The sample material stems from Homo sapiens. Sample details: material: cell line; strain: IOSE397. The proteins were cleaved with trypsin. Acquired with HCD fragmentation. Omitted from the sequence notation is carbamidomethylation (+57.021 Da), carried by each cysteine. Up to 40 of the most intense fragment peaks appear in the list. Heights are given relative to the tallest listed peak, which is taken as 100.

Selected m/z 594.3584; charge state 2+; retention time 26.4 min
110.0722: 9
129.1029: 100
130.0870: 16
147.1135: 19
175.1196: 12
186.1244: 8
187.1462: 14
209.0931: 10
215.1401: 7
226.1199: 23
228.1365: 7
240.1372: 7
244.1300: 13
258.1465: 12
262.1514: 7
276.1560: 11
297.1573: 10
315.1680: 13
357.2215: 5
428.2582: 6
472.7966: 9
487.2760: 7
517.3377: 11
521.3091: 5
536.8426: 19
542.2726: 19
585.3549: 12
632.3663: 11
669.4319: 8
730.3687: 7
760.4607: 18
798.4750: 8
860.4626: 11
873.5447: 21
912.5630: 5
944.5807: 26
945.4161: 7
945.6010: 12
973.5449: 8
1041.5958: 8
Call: DKALKDKIEK [90%] or DKAIKDKIEK [10%]
Leucine and isoleucine cannot be told apart here.
PTMs: none
Theoretical neutral mass: 1186.6921 Da
Precursor error: +8.5 ppm
Neutral mass: 1186.702 Da
Residues the ladder does not order: K7-I8
Identified fragments (first sequence): y1-H2O at 129.1029 | y8 at 944.5807 | b2-H2O at 226.1199 | y7 at 873.5447 | y1 at 147.1135 | y9++ at 536.8426 | y6 at 760.4607 | y1-NH3 at 130.0870 | b2 at 244.1300 | b3 at 315.1680 | y2-H2O at 258.1465 | prec-H2O++ at 585.3549 | y4 at 517.3377 | y2 at 276.1560 | y5 at 632.3663 | b3-H2O at 297.1573 | y8++ at 472.7966 | b9 at 1041.5958 | b4 at 428.2582 | b9++ at 521.3091 | b8 at 912.5630